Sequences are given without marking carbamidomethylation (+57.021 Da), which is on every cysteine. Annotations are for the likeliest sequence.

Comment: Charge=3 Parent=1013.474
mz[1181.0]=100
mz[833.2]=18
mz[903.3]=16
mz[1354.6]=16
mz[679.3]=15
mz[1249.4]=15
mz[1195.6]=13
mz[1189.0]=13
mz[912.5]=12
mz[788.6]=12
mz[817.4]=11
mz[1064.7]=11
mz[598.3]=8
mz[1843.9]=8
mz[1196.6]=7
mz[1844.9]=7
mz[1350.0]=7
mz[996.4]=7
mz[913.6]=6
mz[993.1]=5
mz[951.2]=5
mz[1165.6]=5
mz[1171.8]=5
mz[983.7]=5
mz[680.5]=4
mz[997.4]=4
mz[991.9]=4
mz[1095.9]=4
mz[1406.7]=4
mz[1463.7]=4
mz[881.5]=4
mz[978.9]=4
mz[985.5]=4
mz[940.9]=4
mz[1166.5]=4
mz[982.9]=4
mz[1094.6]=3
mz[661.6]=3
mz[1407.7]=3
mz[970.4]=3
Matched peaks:
mz,ion
912.5,y10
1195.6,y13
598.3,y13²⁺
788.6,y17²⁺
982.9,y21²⁺
1095.9,y23²⁺
1181.0,y25²⁺
1350.0,y29²⁺
679.3,b8
1406.7,b15
1463.7,b16
1843.9,b20
1196.6,y13 M+1
1407.7,b15 M+1
1844.9,b20 M+1
Candidate: GLP(ox)GPP(ox)GAP(ox)GPQGFQGPPGEPGEPGGSGPMGPR
Probability: 35%
Not ruled out: another sequence or form - 65%

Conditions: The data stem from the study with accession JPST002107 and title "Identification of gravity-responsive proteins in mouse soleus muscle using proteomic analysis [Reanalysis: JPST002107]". Material from Mus musculus was analysed. Experimental condition: strain: C57BL/6J; material: soleus muscle; treatment: hindlimb unloading. Protease: trypsin. Recorded on LTQ Orbitrap Elite. Fragment masses are of low resolution, good to about 0.5 m/z.